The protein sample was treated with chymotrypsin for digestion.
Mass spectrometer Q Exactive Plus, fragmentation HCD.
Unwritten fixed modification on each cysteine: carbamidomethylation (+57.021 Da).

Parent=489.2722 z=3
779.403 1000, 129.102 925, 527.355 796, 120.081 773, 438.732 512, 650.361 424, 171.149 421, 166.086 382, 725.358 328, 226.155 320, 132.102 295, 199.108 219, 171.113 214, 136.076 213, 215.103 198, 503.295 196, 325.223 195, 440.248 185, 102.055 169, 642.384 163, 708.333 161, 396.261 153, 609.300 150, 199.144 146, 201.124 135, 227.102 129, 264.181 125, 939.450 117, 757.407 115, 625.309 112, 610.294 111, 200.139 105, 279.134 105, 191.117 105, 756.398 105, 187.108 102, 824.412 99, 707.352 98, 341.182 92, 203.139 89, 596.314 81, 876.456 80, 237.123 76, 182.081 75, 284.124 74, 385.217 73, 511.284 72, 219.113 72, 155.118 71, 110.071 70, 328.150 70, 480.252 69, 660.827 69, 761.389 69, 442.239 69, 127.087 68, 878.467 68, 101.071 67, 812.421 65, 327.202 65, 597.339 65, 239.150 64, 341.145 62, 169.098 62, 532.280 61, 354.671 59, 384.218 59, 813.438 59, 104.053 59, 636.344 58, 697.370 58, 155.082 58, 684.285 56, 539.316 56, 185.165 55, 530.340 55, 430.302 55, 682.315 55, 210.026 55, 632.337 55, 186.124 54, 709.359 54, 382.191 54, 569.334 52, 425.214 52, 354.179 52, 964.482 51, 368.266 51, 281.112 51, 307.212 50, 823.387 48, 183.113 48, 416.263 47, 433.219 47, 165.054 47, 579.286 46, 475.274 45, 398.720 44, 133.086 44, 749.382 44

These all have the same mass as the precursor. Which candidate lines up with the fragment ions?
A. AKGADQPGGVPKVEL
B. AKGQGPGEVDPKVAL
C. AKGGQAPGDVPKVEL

(B)
Counting the matched b and y ions gives 3 for A, 13 for B and 3 for C.

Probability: 99%
Assignments: 101.071 [imm Q] | 102.055 [imm E] | 120.081 [b3-H2O^2] | 132.102 [y1] | 183.113 [b2-NH3] | 200.139 [b2] | 203.139 [y2] | 239.150 [b3-H2O] | 264.181 [y5^2] | 284.124 [int. PGE] | 325.223 [int. PKV] | 341.145 [int. GPGE] | 341.182 [int. DPK] | 354.179 [b8-H2O^2] | 354.671 [b8-NH3^2] | 385.217 [b4] | 396.261 [int. PKVA] | 425.214 [b5-NH3] | 430.302 [y4] | 440.248 [int. VDPK] | 442.239 [b5] | 527.355 [y5] | 579.286 [b7-NH3] | 596.314 [b7] | 632.337 [b13^2] | 642.384 [y6] | 707.352 [b8-H2O] | 708.333 [b8-NH3] | 725.358 [b8] | 939.450 [b10]